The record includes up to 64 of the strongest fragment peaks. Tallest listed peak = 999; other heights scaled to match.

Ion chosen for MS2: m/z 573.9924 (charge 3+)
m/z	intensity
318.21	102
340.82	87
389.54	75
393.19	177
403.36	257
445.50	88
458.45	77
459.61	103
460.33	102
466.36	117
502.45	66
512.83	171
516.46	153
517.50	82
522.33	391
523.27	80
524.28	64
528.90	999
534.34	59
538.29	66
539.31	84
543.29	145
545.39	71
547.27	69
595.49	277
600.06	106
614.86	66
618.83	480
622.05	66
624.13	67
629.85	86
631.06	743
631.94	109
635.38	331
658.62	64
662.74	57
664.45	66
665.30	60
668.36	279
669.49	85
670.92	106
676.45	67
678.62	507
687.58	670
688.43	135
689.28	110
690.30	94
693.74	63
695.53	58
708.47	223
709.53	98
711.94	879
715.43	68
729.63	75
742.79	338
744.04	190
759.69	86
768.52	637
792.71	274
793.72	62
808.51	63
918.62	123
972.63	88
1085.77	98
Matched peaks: 393.19 (y3 +FAR); 522.33 (y4 +E); 635.38 (y5 +L); 318.21 (y5++); 403.36 (y7++ +GI); 618.83 (y11++); 711.94 (y13++ +SV); 768.52 (y14++ +I); 512.83 (y14+++); 458.45 (b9++); 972.63 (b10 +G); 1085.77 (b11 +I); 600.06 (b12++ +L); 664.45 (b13++ +E); 466.36 (b5-H2O); 534.34 (b11-H2O++); 543.29 (b11++ or a6); 668.36 (y12++ or b7-H2O); 523.27 (y4 M+1)
Call: ALISVSDKTGILEFAR
Confidence: secure, 99%
Modified residues: none
Formula: C77H130N20O24
Precursor error: -0.8 ppm
Explained intensity: 39%
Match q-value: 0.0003
Measured neutral mass: 1718.955 Da
Residues whose order the peaks leave open: A1-L2, S4-V5, S6-T9, F14-R16

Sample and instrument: Peptides were produced with trypsin as the protease. The fragment scans are low resolution (about ±0.5 m/z).